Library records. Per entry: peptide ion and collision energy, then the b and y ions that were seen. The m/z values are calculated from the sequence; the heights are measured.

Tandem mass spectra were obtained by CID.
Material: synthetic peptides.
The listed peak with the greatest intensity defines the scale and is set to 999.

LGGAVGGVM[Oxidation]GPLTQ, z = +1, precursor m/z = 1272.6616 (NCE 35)
455.261 (10) [b6]
458.261 (80) [y4]
515.282 (70) [y5]
611.351 (60) [b8]
662.318 (430) [y6]
758.387 (250) [b9]
761.386 (60) [y7]
815.408 (140) [b10]
818.408 (110) [y8]
875.429 (599) [y9]
912.461 (50) [b11]
974.498 (260) [y10]
1025.545 (529) [b12]
1045.535 (70) [y11]
1102.556 (280) [y12]
1126.593 (999) [b13]
1159.578 (40) [y13]

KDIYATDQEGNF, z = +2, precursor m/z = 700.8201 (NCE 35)
244.129 (58) [b2]
280.129 (43) [y2]
337.151 (43) [y3]
357.213 (188) [b3]
466.193 (87) [y4]
468.227 (58) [b8(2+)]
520.277 (348) [b4]
532.748 (58) [b9(2+)]
561.259 (87) [b10(2+)]
591.314 (550) [b5]
594.252 (188) [y5]
618.281 (883) [b11(2+)]
692.361 (999) [b6]
709.279 (58) [y6]
807.388 (145) [b7]
810.326 (405) [y7]
881.364 (376) [y8]
935.447 (174) [b8]
1044.427 (232) [y9]
1064.490 (203) [b9]
1121.511 (145) [b10]
1235.554 (72) [b11]
1272.538 (43) [y11]

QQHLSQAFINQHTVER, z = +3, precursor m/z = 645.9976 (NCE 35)
321.172 (95) [y5(2+)]
403.230 (95) [y3]
442.223 (238) [y7(2+)]
498.765 (190) [y8(2+)]
504.278 (285) [y4]
572.299 (143) [y9(2+)]
607.817 (190) [y10(2+)]
641.337 (333) [y5]
671.847 (48) [y11(2+)]
715.363 (999) [y12(2+)]
716.858 (190) [b12(2+)]
769.395 (143) [y6]
771.905 (333) [y13(2+)]
840.434 (714) [y14(2+)]
883.438 (333) [y7]
996.522 (95) [y8]

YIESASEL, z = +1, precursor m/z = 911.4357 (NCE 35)
277.155 (30) [b2]
348.177 (40) [y3]
406.197 (140) [b3]
419.214 (10) [y4]
493.229 (110) [b4]
506.246 (200) [y5]
564.266 (350) [b5]
635.288 (240) [y6]
651.298 (320) [b6]
780.341 (999) [b7]

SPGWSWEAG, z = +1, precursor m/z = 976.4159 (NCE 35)
428.193 (150) [b4]
462.198 (30) [y4]
515.225 (120) [b5]
549.230 (40) [y5]
701.304 (270) [b6]
735.310 (60) [y6]
792.331 (90) [y7]
830.347 (989) [b7]
889.384 (140) [y8]
901.384 (999) [b8]

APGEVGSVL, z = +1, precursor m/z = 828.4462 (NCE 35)
355.161 (144) [b4]
375.224 (11) [y4]
454.230 (344) [b5]
474.292 (144) [y5]
511.251 (189) [b6]
598.283 (311) [b7]
603.335 (11) [y6]
660.356 (67) [y7]
697.352 (999) [b8]
757.409 (155) [y8]

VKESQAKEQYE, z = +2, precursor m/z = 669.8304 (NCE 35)
228.171 (160) [b2]
311.124 (20) [y2]
322.174 (10) [b6(2+)]
357.213 (170) [b3]
439.182 (120) [y3]
444.245 (70) [b4]
514.772 (230) [b9(2+)]
556.249 (20) [y9(2+)]
568.225 (30) [y4]
572.304 (20) [b5]
596.304 (40) [b10(2+)]
620.296 (529) [y10(2+)]
643.341 (440) [b6]
696.320 (60) [y5]
895.416 (170) [y7]
900.479 (370) [b8]
982.448 (549) [y8]
1111.490 (999) [y9]

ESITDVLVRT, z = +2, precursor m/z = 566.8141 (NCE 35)
217.082 (33) [b2]
276.167 (695) [y2]
294.197 (43) [y5(2+)]
330.166 (43) [b3]
375.235 (434) [y3]
402.235 (43) [y7(2+)]
431.214 (65) [b4]
458.777 (65) [y8(2+)]
488.319 (782) [y4]
502.293 (65) [y9(2+)]
507.285 (999) [b9(2+)]
546.241 (87) [b5]
587.388 (206) [y5]
645.309 (98) [b6]
702.414 (195) [y6]
758.393 (87) [b7]
803.462 (261) [y7]
857.461 (130) [b8]
916.546 (54) [y8]
1003.578 (43) [y9]
1013.563 (43) [b9]

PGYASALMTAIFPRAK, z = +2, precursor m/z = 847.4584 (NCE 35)
318.145 (110) [b3]
374.251 (40) [y3]
389.182 (130) [b4]
471.304 (639) [y4]
476.214 (70) [b5]
517.794 (20) [y9(2+)]
547.251 (110) [b6]
574.336 (20) [y10(2+)]
609.855 (10) [y11(2+)]
618.372 (999) [y5]
653.371 (30) [y12(2+)]
660.335 (270) [b7]
688.890 (80) [y13(2+)]
731.456 (450) [y6]
738.887 (60) [b14(2+)]
770.421 (130) [y14(2+)]
774.406 (180) [b15(2+)]
791.376 (250) [b8]
798.932 (90) [y15(2+)]
802.493 (500) [y7]
892.423 (110) [b9]
903.541 (679) [y8]
963.460 (220) [b10]
1034.582 (659) [y9]
1076.544 (400) [b11]
1147.666 (450) [y10]
1218.703 (190) [y11]
1223.613 (230) [b12]
1305.735 (230) [y12]
1320.666 (40) [b13]
1376.772 (60) [y13]
1476.767 (20) [b14]
1547.804 (20) [b15]

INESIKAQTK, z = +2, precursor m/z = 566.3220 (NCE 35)
228.134 (170) [b2]
248.160 (70) [y2]
357.177 (140) [b3]
376.219 (60) [y3]
388.237 (50) [y7(2+)]
444.209 (260) [b4]
447.256 (420) [y4]
452.759 (260) [y8(2+)]
493.269 (120) [b9(2+)]
509.780 (899) [y9(2+)]
557.293 (999) [b5]
575.351 (300) [y5]
685.388 (30) [b6]
688.435 (200) [y6]
756.425 (60) [b7]
775.467 (470) [y7]
884.484 (90) [b8]
904.510 (370) [y8]
985.531 (100) [b9]
1018.553 (40) [y9]

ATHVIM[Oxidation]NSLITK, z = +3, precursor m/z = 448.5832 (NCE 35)
147.113 (64) [y1]
173.092 (26) [b2]
237.668 (26) [y4(2+)]
248.160 (320) [y2]
261.655 (77) [b5(2+)]
281.184 (26) [y5(2+)]
310.151 (51) [b3]
335.173 (461) [b6(2+)]
338.205 (64) [y6(2+)]
361.245 (628) [y3]
392.195 (90) [b7(2+)]
409.219 (128) [b4]
411.723 (307) [y7(2+)]
435.711 (833) [b8(2+)]
468.265 (90) [y8(2+)]
474.329 (999) [y4]
492.253 (115) [b9(2+)]
517.799 (26) [y9(2+)]
522.303 (256) [b5]
548.795 (77) [b10(2+)]
561.361 (256) [y5]
586.329 (64) [y10(2+)]
599.318 (141) [b11(2+)]
636.853 (51) [y11(2+)]
669.339 (128) [b6]
675.404 (589) [y6]
783.382 (51) [b7]
822.439 (38) [y7]
870.414 (51) [b8]
983.498 (38) [b9]

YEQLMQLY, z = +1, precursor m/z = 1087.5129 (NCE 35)
421.172 (40) [b3]
423.224 (10) [y3]
534.256 (60) [b4]
554.264 (30) [y4]
665.296 (130) [b5]
667.348 (10) [y5]
793.355 (250) [b6]
795.407 (70) [y6]
906.439 (999) [b7]

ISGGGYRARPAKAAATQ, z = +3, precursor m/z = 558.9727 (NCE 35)
201.123 (48) [b2]
248.124 (63) [y2]
459.749 (111) [b9(2+)]
492.783 (32) [y10(2+)]
508.275 (32) [b10(2+)]
535.251 (32) [b6]
543.794 (95) [b11(2+)]
607.841 (63) [b12(2+)]
643.360 (63) [b13(2+)]
678.878 (301) [b14(2+)]
680.876 (16) [y13(2+)]
691.352 (32) [b7]
709.387 (79) [y14(2+)]
714.397 (856) [b15(2+)]
737.897 (254) [y15(2+)]
757.420 (317) [y8]
764.921 (999) [b16(2+)]
781.413 (380) [y16(2+)]